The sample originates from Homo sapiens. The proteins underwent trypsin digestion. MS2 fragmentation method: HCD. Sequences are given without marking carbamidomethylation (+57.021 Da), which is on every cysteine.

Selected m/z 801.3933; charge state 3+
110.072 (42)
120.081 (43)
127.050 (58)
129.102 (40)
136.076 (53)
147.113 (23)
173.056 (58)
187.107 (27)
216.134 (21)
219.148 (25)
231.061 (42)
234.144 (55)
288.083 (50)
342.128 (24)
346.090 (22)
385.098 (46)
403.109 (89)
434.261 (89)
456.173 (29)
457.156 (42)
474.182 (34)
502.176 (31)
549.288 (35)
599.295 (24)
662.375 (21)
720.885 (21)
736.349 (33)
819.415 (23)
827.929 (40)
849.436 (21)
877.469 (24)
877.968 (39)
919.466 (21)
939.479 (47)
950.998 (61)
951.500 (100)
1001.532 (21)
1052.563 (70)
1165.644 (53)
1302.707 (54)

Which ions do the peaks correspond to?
{"147.113": "y1 +K", "234.144": "y2 +S", "434.261": "y4 +SL", "549.288": "y5 +N[+0.9840]", "662.375": "y6 +L", "939.479": "y8 +NY", "1052.563": "y9 +L", "1165.644": "y10 +I", "1302.707": "y11 +H", "827.929": "y14²⁺ +NTH", "877.469": "y15²⁺ +V", "950.998": "y16²⁺ +F", "173.056": "b2 +GD", "288.083": "b3 +D", "403.109": "b4 +D", "502.176": "b5 +V", "129.102": "y1-H2O", "216.134": "y2-H2O", "819.415": "y14-NH3²⁺", "385.098": "b4-H2O", "474.182": "a5", "231.061": "int DD", "346.090": "int DDD", "110.072": "Imm-H", "120.081": "Imm-F", "136.076": "Imm-Y", "877.968": "y15²⁺ iso1", "951.500": "y16²⁺ iso1"}

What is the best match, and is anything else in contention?
  GDDDVFVNTHHILNYLN[+0.9840]SLSK: 0.99

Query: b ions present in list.
b2, b3, b4 and b5.

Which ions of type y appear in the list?
y1, y2, y4, y5, y6, y8, y9, y10, y11, y14, y15 and y16.

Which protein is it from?
N-acetyllactosaminide beta-1,3-N-acetylglucosaminyltransferase 2 (B3GNT2, Q9NY97), residues 244 to 264.